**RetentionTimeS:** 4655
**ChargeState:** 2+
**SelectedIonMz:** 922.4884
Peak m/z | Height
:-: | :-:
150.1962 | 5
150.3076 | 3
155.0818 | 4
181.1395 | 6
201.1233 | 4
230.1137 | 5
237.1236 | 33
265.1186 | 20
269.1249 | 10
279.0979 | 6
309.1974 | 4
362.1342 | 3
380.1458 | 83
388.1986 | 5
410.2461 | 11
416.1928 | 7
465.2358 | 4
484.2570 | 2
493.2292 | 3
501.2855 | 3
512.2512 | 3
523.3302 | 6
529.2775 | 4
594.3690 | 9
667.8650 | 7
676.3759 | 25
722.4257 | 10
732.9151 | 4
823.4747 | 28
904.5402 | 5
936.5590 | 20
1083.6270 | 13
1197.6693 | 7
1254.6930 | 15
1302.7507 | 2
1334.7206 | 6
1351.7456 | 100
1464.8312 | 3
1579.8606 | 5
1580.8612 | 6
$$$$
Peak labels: 181.1395 y1+, 309.1974 y2+, 410.2461 y3+, 523.3302 y4+, 594.3690 y5+, 722.4257 y6+, 823.4747 y7+, 936.5590 y8+, 1083.6270 y9+, 1197.6693 y10+, 1254.6930 y11+, 1351.7456 y12+, 676.3759 y12++, 1464.8312 y13+, 732.9151 y13++, 1579.8606 y14+, 265.1186 b2+, 380.1458 b3+, 493.2292 b4+, 1334.7206 y12-NH3+, 667.8650 y12-NH3++, 362.1342 b3-H2O+, 237.1236 a2+, 465.2358 a4+, 155.0818 int PG, 230.1137 int TQ, 269.1249 int PGN, 279.0979 int YD, 416.1928 int PGNF, 529.2775 int PGNFL, 1580.8612 y14+ M+1
Peptide matches: {"TYDLPGNFLTQALTQR(+6.02)": "99%"}
Molecular formula: C76[13C]6H128N22O26
Precursor error: +2.8 ppm
Bond coverage: 14 of 15
Protein: E3 UFM1-protein ligase 1 (UFL1, O94874)
Measured neutral mass: 1842.962 Da

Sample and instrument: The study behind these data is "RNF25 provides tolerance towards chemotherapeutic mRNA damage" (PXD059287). Origin (species): Homo sapiens. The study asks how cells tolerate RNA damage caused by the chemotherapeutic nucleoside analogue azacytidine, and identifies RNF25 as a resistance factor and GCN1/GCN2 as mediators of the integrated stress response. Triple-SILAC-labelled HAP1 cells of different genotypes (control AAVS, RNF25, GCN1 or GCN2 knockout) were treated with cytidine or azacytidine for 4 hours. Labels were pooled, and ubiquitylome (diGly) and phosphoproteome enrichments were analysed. The sample: strain: HAP1; material: cells; dose: 5 µM; time: 4 hours; extract: diGly (ubiquitin remnant) peptide enrichment. Proteolysis: trypsin. Spectra were acquired by HCD fragmentation; the instrument was Q Exactive Plus.